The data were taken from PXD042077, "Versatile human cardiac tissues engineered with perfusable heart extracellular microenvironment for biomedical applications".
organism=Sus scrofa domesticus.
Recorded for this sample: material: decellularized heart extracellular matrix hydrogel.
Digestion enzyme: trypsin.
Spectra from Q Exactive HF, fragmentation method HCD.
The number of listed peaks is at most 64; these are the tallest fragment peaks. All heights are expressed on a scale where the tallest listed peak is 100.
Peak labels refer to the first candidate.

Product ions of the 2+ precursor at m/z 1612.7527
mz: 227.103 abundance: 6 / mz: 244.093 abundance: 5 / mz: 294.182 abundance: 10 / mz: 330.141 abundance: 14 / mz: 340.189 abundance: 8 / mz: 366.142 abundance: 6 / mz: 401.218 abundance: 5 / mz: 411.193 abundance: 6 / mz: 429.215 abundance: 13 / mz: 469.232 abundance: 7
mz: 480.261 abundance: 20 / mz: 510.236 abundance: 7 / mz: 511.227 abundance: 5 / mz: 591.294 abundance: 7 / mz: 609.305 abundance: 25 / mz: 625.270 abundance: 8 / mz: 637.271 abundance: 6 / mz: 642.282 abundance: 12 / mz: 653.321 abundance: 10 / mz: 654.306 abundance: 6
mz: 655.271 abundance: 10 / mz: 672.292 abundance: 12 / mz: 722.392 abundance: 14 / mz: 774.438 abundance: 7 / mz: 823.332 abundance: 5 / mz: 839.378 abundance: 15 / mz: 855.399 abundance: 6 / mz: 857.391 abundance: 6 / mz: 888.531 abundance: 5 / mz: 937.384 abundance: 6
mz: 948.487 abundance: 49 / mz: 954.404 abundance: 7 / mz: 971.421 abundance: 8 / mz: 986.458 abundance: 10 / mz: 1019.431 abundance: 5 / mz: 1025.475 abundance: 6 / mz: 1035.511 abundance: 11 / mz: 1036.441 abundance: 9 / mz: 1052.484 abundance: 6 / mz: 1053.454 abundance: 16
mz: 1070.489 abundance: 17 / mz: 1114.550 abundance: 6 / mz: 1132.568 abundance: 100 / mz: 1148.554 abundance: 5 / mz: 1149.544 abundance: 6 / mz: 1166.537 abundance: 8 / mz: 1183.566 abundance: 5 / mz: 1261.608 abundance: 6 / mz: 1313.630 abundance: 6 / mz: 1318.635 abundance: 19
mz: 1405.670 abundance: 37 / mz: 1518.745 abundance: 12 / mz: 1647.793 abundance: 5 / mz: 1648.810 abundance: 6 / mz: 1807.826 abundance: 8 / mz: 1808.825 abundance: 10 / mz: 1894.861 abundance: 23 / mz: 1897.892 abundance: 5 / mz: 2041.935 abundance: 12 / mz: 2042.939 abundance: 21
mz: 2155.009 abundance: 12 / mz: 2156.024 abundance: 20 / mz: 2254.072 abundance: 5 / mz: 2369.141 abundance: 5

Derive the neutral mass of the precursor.
From (m/z − 1.00728) × 2 we get 3223.491 Da.

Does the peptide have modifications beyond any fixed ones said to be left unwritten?
Yes. What should be reported: carbamidomethylation on C14.

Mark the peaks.
294.182 -> y2+ +FK, 480.261 -> y3+ +W, 609.305 -> y4+ +E, 722.392 -> y5+ +I, 948.487 -> y7+ +PE, 1035.511 -> y8+ +S, 1132.568 -> y9+ +P, 1261.608 -> y10+ +E, 1318.635 -> y11+ +G, 1405.670 -> y12+ +S, 1518.745 -> y13+ +I, 1647.793 -> y14+ +E, 1807.826 -> y15+ +C[+57.0215], 1894.861 -> y16+ +S, 2041.935 -> y17+ +F, 2155.009 -> y18+ +L, 2254.072 -> y19+ +V, 330.141 -> b3+ +SQN, 429.215 -> b4+ +V, 672.292 -> b6+ +NE, 971.421 -> b9+ +GQN, 1070.489 -> b10+ +V, 1183.566 -> b11+ +L, 591.294 -> y4-H2O+, 1114.550 -> y9-H2O+, 411.193 -> b4-H2O+, 655.271 -> b6-NH3+, 839.378 -> b8-H2O+, 954.404 -> b9-NH3+, 1052.484 -> b10-H2O+, 1053.454 -> b10-NH3+, 1166.537 -> b11-NH3+, 1313.630 -> b12-NH3+, 401.218 -> a4+, 227.103 -> EP internal, 244.093 -> NE internal, 340.189 -> PEI internal, 469.232 -> PEIE internal, 1648.810 -> y14+ M+1, 1808.825 -> y15+ M+1, 2042.939 -> y17+ M+1, 2156.024 -> y18+ M+1

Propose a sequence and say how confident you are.
SQNVNEGQNVLFSC[+57.0215]EISGEPSPEIEWFK (firm, 99%)

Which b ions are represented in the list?
b3, b4, b6, b9, b10 and b11.

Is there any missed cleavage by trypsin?
Zero.

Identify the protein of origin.
Titin (A0A480SN35), residues 27932 to 27959 (not unique: other genes encoding it, 19).